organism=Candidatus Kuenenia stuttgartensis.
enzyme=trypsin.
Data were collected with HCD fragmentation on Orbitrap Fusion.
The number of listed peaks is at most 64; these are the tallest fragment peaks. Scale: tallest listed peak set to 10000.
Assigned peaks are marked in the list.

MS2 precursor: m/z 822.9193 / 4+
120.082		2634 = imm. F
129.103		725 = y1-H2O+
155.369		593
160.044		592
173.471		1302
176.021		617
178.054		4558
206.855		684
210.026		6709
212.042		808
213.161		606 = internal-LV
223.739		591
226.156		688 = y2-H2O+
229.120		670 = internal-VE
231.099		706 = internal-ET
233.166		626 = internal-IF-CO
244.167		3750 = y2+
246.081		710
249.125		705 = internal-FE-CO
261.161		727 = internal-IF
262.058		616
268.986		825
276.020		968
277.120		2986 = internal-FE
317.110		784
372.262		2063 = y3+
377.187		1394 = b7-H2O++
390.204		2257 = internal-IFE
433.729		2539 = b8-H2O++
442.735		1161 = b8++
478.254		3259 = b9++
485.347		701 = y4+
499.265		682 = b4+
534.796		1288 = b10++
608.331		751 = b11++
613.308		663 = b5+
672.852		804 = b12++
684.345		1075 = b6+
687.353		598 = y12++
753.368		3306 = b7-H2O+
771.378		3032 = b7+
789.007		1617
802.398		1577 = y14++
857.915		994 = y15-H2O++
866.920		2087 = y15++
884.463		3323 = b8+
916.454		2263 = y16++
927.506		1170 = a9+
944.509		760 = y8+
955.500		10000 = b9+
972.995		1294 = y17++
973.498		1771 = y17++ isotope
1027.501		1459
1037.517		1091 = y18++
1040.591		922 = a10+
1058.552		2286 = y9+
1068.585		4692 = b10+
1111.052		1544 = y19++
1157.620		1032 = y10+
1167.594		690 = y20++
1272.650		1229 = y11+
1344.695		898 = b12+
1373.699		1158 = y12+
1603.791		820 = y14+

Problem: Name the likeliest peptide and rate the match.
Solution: RLNDNASLAIFELVETETDVNNSEEIKPK
Reliability: 99%

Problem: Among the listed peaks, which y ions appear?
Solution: y2, y3, y4, y8, y9, y10, y11, y12, y14, y15, y16, y17, y18, y19 and y20.

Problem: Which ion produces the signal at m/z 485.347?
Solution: The peak at m/z 485.347 is y4+: the last 4 residues (IKPK), charge 1+.